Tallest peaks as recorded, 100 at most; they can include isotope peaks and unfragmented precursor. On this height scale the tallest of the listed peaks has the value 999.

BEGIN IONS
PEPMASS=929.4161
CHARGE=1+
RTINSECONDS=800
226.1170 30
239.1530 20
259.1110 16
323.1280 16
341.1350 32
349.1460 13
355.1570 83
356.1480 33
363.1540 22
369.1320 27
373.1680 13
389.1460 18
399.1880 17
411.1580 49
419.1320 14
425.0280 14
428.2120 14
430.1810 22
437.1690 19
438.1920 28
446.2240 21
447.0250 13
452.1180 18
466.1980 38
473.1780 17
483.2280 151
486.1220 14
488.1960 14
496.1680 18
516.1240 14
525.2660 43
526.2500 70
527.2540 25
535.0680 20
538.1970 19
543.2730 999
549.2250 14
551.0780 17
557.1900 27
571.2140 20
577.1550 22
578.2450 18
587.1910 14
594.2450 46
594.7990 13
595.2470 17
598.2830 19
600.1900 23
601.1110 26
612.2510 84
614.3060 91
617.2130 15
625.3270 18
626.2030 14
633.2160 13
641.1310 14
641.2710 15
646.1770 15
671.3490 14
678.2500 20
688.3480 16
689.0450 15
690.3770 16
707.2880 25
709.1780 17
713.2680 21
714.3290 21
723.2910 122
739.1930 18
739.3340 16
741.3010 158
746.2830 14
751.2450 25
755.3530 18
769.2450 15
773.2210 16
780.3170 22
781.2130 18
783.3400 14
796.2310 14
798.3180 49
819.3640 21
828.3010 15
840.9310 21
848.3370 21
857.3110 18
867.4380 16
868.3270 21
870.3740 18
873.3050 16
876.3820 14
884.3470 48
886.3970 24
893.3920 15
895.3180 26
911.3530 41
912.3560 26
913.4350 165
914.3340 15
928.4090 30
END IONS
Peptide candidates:
* EEGAPQEGI | 0.99
Modifications: none; Elemental formula: C38H60N10O17; Calculated mass: 928.4138 Da; Error: -5.3 ppm; Matched intensity: 52%; Bonds covered: 7 of 8; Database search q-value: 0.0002; From protein: Alpha-synuclein (SNCA, P37840); Location: 104-112; Species: Homo sapiens; Neutral mass: 928.409 Da; Order not shown by the fragments: none
Peaks accounted for: PQ internal = 226.1170; PQE internal = 355.1570; b4-H2O = 369.1320; y4-H2O = 428.2120; y4 = 446.2240; b5-H2O = 466.1980; y5-H2O = 525.2660; y5-NH3 = 526.2500; y5-NH3 13C = 527.2540; y5 = 543.2730; b6-H2O = 594.2450; b6-H2O 13C = 595.2470; b6 = 612.2510; y6 = 614.3060; y7 = 671.3490; b7-H2O = 723.2910; b7 = 741.3010; b8-H2O = 780.3170; y8-NH3 = 783.3400; b8 = 798.3180

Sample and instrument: This one is from Homo sapiens. The sample: material: pleural effusion cells; clinical group: epithelioid malignant pleural mesothelioma; extract: HLA class I peptides (W6/32 immunoprecipitation). Enzyme: none (no digestion step). Acquisition instrument: Bruker Daltonics timsTOF series.